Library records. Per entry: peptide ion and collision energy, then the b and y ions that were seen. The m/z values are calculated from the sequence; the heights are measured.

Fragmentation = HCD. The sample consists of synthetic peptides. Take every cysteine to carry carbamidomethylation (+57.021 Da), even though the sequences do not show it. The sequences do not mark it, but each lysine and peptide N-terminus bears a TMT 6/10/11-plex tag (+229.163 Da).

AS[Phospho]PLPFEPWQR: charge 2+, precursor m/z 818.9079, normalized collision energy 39
175.119(0.48) (y1)
301.207(0.50) (b1)
303.178(0.08) (y2)
468.206(0.10) (b2)
489.257(0.04) (y3)
586.310(1.00) (y4)
678.343(0.11) (b4)
715.352(0.06) (y5)
959.473(0.42) (y7)
1169.610(0.41) (y9)

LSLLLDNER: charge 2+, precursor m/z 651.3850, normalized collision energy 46
175.119(1.00) (y1)
304.162(0.13) (y2)
343.254(0.38) (b1)
418.204(1.00) (y3)
430.286(0.81) (b2)
533.231(0.09) (y4)
543.370(0.85) (b3)
646.315(0.08) (y5)
656.454(0.56) (b4)
759.400(0.07) (y6)
769.539(0.06) (b5)
872.484(0.05) (y7)
884.565(0.16) (b6)
959.516(0.12) (y8)
998.608(0.01) (b7)

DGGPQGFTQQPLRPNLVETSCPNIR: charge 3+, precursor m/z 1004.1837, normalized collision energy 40
175.119(1.00) (y1)
288.203(0.23) (y2)
345.197(0.88) (b1)
402.219(0.42) (b2)
459.240(0.75) (b3)
499.299(0.38) (y4)
556.293(0.16) (b4)
659.329(0.14) (y5)
684.351(0.56) (b5)
741.373(0.79) (b6)
746.361(0.15) (y6)
847.409(0.38) (y7)
883.473(0.15) (y15(2+))
888.441(0.46) (b7)
911.974(0.09) (b15(2+))
968.516(0.14) (b16(2+))
976.452(0.21) (y8)
989.489(0.20) (b8)
1018.050(0.10) (b17(2+))
1075.520(0.21) (y9)
1082.571(0.14) (b18(2+))
1117.548(0.14) (b9)
1135.589(0.11) (y19(2+))
1245.606(0.23) (b10)
1302.647(0.11) (y11)
1333.677(0.15) (y24(2+))
1399.700(0.75) (y12)